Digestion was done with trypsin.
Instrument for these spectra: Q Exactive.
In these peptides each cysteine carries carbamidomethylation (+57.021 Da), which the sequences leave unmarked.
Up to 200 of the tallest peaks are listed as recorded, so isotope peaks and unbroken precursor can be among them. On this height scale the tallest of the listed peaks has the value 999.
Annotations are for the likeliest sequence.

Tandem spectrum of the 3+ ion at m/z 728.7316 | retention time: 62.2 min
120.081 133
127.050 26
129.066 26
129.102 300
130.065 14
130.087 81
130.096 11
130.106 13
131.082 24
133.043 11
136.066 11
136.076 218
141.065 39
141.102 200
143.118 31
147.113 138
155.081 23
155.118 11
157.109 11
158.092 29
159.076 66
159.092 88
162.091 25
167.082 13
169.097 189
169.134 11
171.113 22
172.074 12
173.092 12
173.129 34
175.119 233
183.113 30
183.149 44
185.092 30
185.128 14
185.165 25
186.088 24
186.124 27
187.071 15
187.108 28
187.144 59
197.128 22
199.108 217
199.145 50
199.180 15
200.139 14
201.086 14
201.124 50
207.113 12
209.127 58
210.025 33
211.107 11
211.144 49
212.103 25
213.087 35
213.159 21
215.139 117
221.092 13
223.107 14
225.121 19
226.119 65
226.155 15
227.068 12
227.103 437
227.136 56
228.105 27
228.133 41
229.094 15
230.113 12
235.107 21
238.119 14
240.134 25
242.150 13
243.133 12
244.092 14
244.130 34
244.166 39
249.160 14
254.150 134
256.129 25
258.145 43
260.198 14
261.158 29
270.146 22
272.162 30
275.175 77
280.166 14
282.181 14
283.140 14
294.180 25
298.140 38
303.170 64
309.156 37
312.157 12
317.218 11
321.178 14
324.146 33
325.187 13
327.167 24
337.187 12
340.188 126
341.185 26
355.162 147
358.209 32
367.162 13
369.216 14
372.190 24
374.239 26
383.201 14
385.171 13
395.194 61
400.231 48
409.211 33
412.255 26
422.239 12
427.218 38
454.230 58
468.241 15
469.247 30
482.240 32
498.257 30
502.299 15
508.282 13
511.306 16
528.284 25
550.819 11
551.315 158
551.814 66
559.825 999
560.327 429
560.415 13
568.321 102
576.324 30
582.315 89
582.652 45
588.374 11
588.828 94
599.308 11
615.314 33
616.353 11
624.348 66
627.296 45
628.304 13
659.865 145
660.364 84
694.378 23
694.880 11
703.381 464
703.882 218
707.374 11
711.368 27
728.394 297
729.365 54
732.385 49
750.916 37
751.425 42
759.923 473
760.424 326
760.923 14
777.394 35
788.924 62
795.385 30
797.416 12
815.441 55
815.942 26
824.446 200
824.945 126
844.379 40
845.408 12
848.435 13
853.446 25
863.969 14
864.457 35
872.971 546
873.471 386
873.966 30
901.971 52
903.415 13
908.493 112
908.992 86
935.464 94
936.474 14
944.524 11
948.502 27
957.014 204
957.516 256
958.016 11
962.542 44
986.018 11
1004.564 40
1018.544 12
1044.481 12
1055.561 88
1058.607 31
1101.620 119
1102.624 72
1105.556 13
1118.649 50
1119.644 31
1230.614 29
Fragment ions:
y1 +R: 175.119
y4 +PGA: 400.231
y6 +PA: 568.321
y11: 1118.649
y11^2: 559.825
y12^2 +E: 624.348
y13^2 +A: 659.865
y14^2 +S: 703.381
y15^2 +L: 759.923
y16^2 +E: 824.446
y17^2 +P: 872.971
y18^2 +A: 908.493
y19^2 +P: 957.014
b2 +GT: 159.076
b3 +L: 272.162
b4 +P: 369.216
y1-H2O: 157.109
y1-NH3: 158.092
y4-NH3: 383.201
y10-NH3: 1004.564
y10-H2O^2: 502.299
y11-NH3: 1101.620
y11-H2O^2: 550.819
y11-NH3^2: 551.315
y14-H2O^2: 694.378
y15-H2O^2: 750.916
y16-H2O^2: 815.441
y17-H2O^2: 863.969
y17-NH3^2: 864.457
y19-NH3^2: 948.502
y21-NH3^2: 1055.561
b2-H2O: 141.065
b3-H2O: 254.150
b5-H2O: 422.239
a2: 131.082
a3: 244.166
internal GA: 129.066
internal PA-CO: 141.102
internal PG: 155.081
internal PS-H2O: 167.082
internal PA: 169.097
internal AE-CO: 173.092
internal LS-CO: 173.129
internal LS-H2O: 183.113
internal LP-CO: 183.149
internal PS: 185.092
internal TL-CO: 187.144
internal TL-H2O: 197.128
internal PE-CO: 199.108
internal AE: 201.086
internal LS: 201.124
internal LP: 211.144
internal TL: 215.139
internal APG: 226.119
internal PE: 227.103
internal EL: 243.133
internal LPA: 282.181
internal APE: 298.140
internal PEL: 340.188
internal SAEP: 385.171
internal PAPE: 395.194
internal PELS: 427.218
internal PELSA: 498.257
internal PELSAE: 627.296
internal PE isotope: 228.105
y11-NH3^2 isotope: 551.814
y11^2 isotope: 560.327
internal PELSAE isotope: 628.304
y13^2 isotope: 660.364
y14-H2O^2 isotope: 694.880
y14^2 isotope: 703.882
y15^2 isotope: 760.424
y15^2 2nd isotope: 760.923
y16-H2O^2 isotope: 815.942
y16^2 isotope: 824.945
y17^2 isotope: 873.471
y17^2 2nd isotope: 873.966
y18^2 isotope: 908.992
y19^2 isotope: 957.516
y19^2 2nd isotope: 958.016
y11-NH3 isotope: 1102.624
y11 isotope: 1119.644
Possible identities:
- GTLPAPELSAEPPSLRPAPGAR (confidence 0.99)
Monoisotopic mass: 2183.1699 Da
Error: +1.4 ppm
Backbone bonds with an ion: 13 of 21
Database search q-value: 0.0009
Cleavage: one end was not made by the enzyme